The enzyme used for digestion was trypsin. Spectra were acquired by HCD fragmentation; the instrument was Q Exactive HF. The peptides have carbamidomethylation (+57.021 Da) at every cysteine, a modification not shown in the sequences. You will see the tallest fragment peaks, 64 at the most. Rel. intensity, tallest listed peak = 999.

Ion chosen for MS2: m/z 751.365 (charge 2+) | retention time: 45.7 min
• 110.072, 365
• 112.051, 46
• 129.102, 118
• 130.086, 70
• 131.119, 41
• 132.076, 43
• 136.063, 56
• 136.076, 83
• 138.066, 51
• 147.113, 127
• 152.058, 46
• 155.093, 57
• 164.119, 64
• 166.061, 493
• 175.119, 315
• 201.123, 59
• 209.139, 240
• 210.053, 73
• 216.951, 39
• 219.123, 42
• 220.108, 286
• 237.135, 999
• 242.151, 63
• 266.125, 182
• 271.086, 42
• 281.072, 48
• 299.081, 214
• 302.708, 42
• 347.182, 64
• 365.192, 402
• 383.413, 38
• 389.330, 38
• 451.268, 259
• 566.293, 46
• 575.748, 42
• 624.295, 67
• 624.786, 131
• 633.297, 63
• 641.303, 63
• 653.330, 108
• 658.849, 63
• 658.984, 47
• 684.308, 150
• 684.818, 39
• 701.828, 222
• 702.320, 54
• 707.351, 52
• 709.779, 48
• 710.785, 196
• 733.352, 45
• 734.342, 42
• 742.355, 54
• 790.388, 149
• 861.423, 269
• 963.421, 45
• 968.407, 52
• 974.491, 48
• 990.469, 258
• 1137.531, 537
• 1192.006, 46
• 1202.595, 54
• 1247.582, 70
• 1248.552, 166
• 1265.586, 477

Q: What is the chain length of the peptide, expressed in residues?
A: A total of 12 residues.

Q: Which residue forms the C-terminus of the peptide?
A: The residue is arginine (R).

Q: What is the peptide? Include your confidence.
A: VHQFEAHSDYLR
Conf.: almost certain

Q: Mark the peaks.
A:
237.135	b2
1137.531	y9
1265.586	y10
365.192	b3
110.072	imm H
175.119	y1
861.423	y7
451.268	y3
990.469	y8
209.139	a2
701.828	y11(2+)
266.125	internal HQ
1248.552	y10-NH3
790.388	y6
624.786	y10-NH3(2+)
653.330	y5
136.076	imm Y
1247.582	y10-H2O
624.295	y10-H2O(2+)
347.182	b3-H2O
633.297	y10(2+)
641.303	b5
742.355	precursor-H2O(2+)
566.293	y4
219.123	b2-H2O

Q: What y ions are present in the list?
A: y1, y3, y4, y5, y6, y7, y8, y9, y10 and y11.

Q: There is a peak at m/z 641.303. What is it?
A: m/z: 641.303 | Ion: b5 | Description: the first 5 residues (VHQFE), charge 1+

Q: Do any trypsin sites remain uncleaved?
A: None present.